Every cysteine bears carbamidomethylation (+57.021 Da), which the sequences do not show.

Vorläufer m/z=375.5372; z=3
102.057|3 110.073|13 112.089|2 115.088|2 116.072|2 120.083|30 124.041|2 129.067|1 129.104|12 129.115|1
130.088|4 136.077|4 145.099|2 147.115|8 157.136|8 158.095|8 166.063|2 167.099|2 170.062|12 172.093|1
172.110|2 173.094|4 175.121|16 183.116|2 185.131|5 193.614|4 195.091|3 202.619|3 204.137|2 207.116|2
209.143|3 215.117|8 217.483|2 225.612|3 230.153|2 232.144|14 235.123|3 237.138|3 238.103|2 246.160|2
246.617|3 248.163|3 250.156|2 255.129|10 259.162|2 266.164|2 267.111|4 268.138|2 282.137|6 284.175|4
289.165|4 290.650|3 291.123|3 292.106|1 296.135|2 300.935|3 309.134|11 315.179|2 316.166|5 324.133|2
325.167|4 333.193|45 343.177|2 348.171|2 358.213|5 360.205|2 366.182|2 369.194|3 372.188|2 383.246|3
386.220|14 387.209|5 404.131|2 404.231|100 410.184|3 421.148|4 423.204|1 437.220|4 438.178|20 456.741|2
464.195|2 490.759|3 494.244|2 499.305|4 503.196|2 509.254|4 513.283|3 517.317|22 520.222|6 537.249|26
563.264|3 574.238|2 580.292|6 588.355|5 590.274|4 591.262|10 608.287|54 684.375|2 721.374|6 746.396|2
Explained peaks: 175.121 (y1 +R) | 232.144 (y2 +G) | 333.193 (y3 +T) | 167.099 (y3^2) | 404.231 (y4 +A) | 202.619 (y4^2) | 517.317 (y5 +I) | 259.162 (y5^2) | 588.355 (y6 +A) | 309.134 (b3 +NGH) | 438.178 (b4 +E) | 537.249 (b5 +V) | 608.287 (b6 +A) | 721.374 (b7 +I) | 158.095 (y1-NH3) | 215.117 (y2-NH3) | 315.179 (y3-H2O) | 316.166 (y3-NH3) | 386.220 (y4-H2O) | 193.614 (y4-H2O^2) | 499.305 (y5-H2O) | 250.156 (y5-H2O^2) | 291.123 (b3-H2O) | 292.106 (b3-NH3) | 421.148 (b4-NH3) | 520.222 (b5-NH3) | 590.274 (b6-H2O) | 591.262 (b6-NH3) | 296.135 (b6-NH3^2) | 410.184 (a4) | 509.254 (a5) | 580.292 (a6) | 145.099 (internal AT-CO) | 157.136 (internal AI-CO) | 173.094 (internal AT) | 185.131 (internal AI) | 195.091 (internal GH) | 267.111 (internal HE) | 324.133 (internal GHE) | 348.171 (internal HEV-H2O) | 366.182 (internal HEV) | 423.204 (internal GHEV) | 437.220 (internal HEVA) | 102.057 (immonium E) | 110.073 (immonium H) | 112.089 (immonium R-NH3) | 129.115 (immonium R)
Assignment: NGHEVAIATGR - 0.99
PTMs: none
Precursor mass error: +14.5 ppm
Explained intensity: 71%
Source protein: Cof-type HAD-IIB family hydrolase (RAK27_16610, A0AAW9K9L6)
Position in protein: 35-45
Protein's organism: Carnobacterium maltaromaticum

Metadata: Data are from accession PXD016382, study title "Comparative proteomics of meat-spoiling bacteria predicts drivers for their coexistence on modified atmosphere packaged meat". Sample details: material: bacterial cells; medium: meat simulation medium; time: exponential growth phase. The peptides come from proteins digested with trypsin. MS/MS on Q Exactive HF-X, fragmentation by HCD.